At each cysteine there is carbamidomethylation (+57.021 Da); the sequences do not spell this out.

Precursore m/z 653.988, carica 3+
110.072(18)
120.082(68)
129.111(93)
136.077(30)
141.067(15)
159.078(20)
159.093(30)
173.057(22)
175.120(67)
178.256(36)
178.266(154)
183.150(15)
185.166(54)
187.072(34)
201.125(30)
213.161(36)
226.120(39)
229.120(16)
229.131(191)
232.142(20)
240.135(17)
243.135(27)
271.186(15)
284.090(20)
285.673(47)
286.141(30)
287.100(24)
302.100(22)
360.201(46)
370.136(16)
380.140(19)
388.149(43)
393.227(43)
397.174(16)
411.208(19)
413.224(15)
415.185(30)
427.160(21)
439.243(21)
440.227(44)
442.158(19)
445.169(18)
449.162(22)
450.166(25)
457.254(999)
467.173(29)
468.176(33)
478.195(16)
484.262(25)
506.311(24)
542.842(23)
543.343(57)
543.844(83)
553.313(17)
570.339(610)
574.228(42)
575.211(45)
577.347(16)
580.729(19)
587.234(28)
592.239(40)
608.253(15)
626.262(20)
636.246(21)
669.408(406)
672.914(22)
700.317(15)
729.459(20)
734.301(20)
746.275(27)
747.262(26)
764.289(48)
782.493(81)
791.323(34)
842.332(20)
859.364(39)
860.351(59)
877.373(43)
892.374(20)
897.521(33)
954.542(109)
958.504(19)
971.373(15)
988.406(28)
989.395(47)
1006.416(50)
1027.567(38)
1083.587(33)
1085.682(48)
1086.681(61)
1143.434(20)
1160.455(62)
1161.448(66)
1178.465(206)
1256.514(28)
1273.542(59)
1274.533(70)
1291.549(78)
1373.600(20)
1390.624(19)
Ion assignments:
mz,ion
175.120,y1+ +R
232.142,y2+ +G
360.201,y3+ +Q
457.254,y4+ +P
229.131,y4++
570.339,y5+ +L
285.673,y5++
669.408,y6+ +V
782.493,y7+ +L
897.521,y8+ +D
954.542,y9+ +G
1083.587,y10+ +E
173.057,b2+ +DG
287.100,b3+ +N
388.149,b4+ +T
445.169,b5+ +G
592.239,b6+ +F
764.289,b8+ +GD
877.373,b9+ +L
1006.416,b10+ +E
1178.465,b12+ +GD
1291.549,b13+ +L
1390.624,b14+ +V
439.243,y4-H2O+
440.227,y4-NH3+
553.313,y5-NH3+
370.136,b4-H2O+
427.160,b5-H2O+
574.228,b6-H2O+
575.211,b6-NH3+
746.275,b8-H2O+
747.262,b8-NH3+
859.364,b9-H2O+
860.351,b9-NH3+
988.406,b10-H2O+
989.395,b10-NH3+
1160.455,b12-H2O+
1161.448,b12-NH3+
1273.542,b13-H2O+
1274.533,b13-NH3+
1373.600,b14-NH3+
141.067,internal TG-H2O
159.078,internal TG
185.166,internal LV-CO
187.072,internal EG
201.125,internal DL-CO
213.161,internal LV
226.120,internal PQ
229.120,internal DL
243.135,internal LE
284.090,internal EGD-H2O
286.141,internal GDL
302.100,internal EGD
415.185,internal GDLE
120.082,imm F
Peptide matches:
  DGNTGFGDLEGDLVLPQGR [99%]
Modifications: none; Formula: C83H130N24O31; Monoisotopic mass: 1958.9334 Da; Intensity explained: 76%; Bond coverage: 16 of 18; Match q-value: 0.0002; Organism: Rhizobium etli; Measured neutral mass: 1958.942 Da; Order taken from the database: D1-G2, G7-D8

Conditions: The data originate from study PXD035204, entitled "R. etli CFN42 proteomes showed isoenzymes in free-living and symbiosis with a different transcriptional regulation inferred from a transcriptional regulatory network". The sample was sourced from Rhizobium etli CFN 42. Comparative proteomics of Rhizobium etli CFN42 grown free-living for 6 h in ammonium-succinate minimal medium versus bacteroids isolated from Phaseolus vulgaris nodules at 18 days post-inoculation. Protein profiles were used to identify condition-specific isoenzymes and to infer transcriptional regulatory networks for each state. Sample conditions: strain: CFN42; material: bacteroids from root nodules; setting: symbiosis with Phaseolus vulgaris; time: 18 days post-inoculation. The digest was prepared with trypsin. Setup: LTQ, HCD.